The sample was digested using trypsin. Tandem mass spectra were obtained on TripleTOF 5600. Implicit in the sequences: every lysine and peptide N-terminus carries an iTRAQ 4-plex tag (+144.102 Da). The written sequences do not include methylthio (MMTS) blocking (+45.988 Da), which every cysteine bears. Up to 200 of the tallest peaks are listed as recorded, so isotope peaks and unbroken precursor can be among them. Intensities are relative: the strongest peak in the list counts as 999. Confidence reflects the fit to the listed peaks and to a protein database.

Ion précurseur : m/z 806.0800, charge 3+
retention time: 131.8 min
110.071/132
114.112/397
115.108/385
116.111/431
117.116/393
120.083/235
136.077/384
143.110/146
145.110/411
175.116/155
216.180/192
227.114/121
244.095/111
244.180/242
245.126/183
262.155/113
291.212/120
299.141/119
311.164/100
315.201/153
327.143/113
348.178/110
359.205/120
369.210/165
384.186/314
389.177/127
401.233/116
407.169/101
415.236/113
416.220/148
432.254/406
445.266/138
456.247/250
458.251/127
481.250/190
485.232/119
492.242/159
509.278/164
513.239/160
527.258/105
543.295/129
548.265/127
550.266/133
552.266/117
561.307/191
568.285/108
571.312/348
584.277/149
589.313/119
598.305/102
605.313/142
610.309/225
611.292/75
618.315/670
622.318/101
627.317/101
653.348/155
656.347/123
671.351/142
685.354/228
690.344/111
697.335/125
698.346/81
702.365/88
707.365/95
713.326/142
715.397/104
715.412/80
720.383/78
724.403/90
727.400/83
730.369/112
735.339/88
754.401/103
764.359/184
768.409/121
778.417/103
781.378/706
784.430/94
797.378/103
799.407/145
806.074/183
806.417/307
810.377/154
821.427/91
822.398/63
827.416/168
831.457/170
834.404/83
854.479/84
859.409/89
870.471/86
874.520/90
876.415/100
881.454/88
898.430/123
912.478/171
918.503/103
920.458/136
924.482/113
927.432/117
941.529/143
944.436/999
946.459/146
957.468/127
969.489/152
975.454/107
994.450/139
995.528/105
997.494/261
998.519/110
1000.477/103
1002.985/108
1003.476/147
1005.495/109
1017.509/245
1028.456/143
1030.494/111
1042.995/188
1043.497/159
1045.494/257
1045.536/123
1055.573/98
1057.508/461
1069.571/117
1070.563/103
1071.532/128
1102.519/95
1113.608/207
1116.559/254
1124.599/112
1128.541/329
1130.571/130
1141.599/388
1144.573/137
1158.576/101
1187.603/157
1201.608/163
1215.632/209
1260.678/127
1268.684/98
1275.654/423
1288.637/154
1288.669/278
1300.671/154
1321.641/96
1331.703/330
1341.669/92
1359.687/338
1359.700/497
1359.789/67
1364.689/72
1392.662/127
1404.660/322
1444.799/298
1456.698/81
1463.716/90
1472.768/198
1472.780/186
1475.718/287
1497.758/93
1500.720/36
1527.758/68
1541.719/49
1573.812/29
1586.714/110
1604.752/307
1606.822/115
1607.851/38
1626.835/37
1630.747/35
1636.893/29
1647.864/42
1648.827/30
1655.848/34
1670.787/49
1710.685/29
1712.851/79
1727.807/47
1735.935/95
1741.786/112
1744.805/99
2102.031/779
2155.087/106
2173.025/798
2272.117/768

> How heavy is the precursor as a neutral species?
Neutral mass = 3 × (m/z − 1.00728) = 2415.218 Da.

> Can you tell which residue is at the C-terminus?
Arginine (R).

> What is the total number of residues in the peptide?
20 amino acid residues.

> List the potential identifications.
- VAPPFREAEFAIYYGEGISR [near certain]

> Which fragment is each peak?
  944.436 y8
  2173.025 y19
  2102.031 y18
  781.378 y7
  618.315 y6
  1359.700 b11
  1057.508 y9
  116.111 reporter ion
  1275.654 y11
  145.110 tag ion
  432.254 y4
  114.112 reporter ion
  117.116 reporter ion
  1141.599 b9
  115.108 reporter ion
  136.077 Y immonium
  571.312 b9^2
  1128.541 y10
  1404.660 y12
  1604.752 y14
  1444.799 a12
  1475.718 y13
  1288.669 b10
  244.180 b1
  120.083 F immonium
  1113.608 a9
  216.180 a1
  561.307 y5
  1042.995 y18-NH3^2
  1472.780 b12
  764.359 y7-NH3
  245.126 y2-NH3
  1043.497 y18-NH3^2 isotope
  175.116 y1
  941.529 b7
  671.351 b11-H2O^2
  543.295 y5-H2O
  1260.678 a10
  927.432 y8-NH3
  924.482 b7-NH3
  1124.599 b9-NH3
  1586.714 y14-H2O
  1002.985 y17^2
  2155.087 b18
  995.528 b8-NH3
  627.317 internal PPFRE

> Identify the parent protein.
Protein RecA (recA, B5EQ47), residues 251 to 270.

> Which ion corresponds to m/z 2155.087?
You are looking at b18 at m/z 2155.087, which corresponds to the first 18 residues (VAPPFREAEFAIYYGEGI), charge 1+.